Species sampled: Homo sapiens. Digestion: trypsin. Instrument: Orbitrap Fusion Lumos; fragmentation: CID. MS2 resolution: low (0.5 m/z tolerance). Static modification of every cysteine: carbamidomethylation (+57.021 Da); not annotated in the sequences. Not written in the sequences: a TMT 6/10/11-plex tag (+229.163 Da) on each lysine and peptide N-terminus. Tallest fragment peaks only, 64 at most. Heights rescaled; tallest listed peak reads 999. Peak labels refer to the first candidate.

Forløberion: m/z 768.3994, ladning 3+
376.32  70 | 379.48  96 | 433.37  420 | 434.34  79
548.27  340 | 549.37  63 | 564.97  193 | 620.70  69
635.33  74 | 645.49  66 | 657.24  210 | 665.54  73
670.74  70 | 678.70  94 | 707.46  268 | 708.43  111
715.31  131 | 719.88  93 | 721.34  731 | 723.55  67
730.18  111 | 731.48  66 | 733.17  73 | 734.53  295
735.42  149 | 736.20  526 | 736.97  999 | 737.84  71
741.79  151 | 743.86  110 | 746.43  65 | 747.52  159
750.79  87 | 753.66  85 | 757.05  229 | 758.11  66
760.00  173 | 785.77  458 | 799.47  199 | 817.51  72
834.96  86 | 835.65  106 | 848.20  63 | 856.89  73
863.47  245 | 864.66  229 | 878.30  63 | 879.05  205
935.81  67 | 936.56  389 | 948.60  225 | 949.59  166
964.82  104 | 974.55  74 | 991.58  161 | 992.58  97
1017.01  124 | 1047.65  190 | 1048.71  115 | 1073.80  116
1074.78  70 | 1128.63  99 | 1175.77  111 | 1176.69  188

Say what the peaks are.
y1	376.32
y2	433.37
y3	548.27
y4	734.53
y5	863.47
y6	991.58
y7	1128.63
y7^2+	564.97
y9^2+	678.70
b4	707.46
b7	948.60
b8	1047.65
b9	1175.77
b10^2+	657.24
b11^2+	721.34
b12^2+	785.77
b15^2+	964.82
y6-17	974.55
b5-18	746.43
b6-18	817.51
y2 isotope	434.34
y3 isotope	549.37
b4 isotope	708.43
y4 isotope	735.42
b7 isotope	949.59
y6 isotope	992.58
b8 isotope	1048.71

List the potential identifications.
NFTDGALVQHQEWDGK, firm

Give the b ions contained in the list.
b4, b7, b8, b9, b10, b11, b12 and b15.

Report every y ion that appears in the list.
y1, y2, y3, y4, y5, y6, y7 and y9.